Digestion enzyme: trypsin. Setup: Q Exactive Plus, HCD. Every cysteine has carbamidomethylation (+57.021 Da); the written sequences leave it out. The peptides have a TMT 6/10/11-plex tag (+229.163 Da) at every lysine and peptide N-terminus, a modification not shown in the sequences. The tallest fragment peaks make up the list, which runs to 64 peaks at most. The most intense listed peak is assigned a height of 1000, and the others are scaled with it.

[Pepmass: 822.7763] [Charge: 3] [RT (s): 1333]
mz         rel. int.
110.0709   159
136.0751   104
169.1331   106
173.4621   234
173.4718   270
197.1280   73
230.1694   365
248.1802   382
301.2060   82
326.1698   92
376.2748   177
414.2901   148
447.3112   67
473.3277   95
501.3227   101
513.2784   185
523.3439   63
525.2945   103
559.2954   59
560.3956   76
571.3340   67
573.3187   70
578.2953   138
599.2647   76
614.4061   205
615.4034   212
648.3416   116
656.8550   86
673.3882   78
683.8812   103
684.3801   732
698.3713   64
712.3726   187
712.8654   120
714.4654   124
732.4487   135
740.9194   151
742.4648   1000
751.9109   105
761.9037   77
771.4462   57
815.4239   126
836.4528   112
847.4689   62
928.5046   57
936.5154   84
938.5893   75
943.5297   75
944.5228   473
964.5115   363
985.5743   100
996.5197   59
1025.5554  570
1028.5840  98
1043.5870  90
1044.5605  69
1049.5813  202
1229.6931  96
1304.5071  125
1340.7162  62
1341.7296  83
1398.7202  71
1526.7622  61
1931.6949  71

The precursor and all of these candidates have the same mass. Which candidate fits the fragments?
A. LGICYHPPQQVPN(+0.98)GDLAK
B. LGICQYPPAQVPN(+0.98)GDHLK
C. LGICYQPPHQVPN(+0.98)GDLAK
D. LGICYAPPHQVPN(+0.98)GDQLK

Answer: C
Tally of matched b and y ions: 12 for A, 4 for B, 14 for C and 4 for D.

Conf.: very strong
Fragment matches:
110.0709 → imm H
136.0751 → imm Y
230.1694 → tag ion
376.2748 → y1
447.3112 → y2
559.2954 → int(PPHQV)
560.3956 → y3
648.3416 → b9++
673.3882 → b4
712.3726 → b10++
732.4487 → y5
751.9109 → y12++
761.9037 → b11++
836.4528 → b5
847.4689 → y6
936.5154 → a6
944.5228 → y7
964.5115 → b6
1043.5870 → y8